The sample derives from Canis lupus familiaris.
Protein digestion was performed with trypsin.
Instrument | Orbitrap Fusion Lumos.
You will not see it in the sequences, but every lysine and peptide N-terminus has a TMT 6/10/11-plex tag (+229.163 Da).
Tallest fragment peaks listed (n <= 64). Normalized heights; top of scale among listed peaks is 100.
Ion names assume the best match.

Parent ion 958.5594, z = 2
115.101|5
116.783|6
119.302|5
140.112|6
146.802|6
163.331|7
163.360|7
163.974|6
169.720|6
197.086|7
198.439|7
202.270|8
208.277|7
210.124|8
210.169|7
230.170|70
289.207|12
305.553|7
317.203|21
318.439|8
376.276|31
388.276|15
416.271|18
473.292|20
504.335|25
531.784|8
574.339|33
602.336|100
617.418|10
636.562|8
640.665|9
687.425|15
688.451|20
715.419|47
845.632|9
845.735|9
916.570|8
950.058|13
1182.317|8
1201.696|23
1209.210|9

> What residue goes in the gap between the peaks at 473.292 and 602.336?
Observed 129.044, residue mass 129.043, matched to glutamate (E).

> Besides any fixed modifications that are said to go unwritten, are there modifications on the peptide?
No modification to report.

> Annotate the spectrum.
376.28	y1+ +K
504.34	y2+ +Q
617.42	y3+ +L
688.45	y4+ +A
916.57	y6+ +VE
1201.70	y9+ +PST
317.20	b1+ +S
416.27	b2+ +V
473.29	b3+ +G
602.34	b4+ +E
715.42	b5+ +L
289.21	a1+
388.28	a2+
574.34	a4+
687.43	a5+
230.17	tag ion

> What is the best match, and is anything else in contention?
1. SVGELPSTVEALQK (very strong, 99%)

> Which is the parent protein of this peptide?
Cytoskeleton associated protein 4 (A0A8C0M8J0), residues 491 to 504; number of other genes with the same peptide: 2.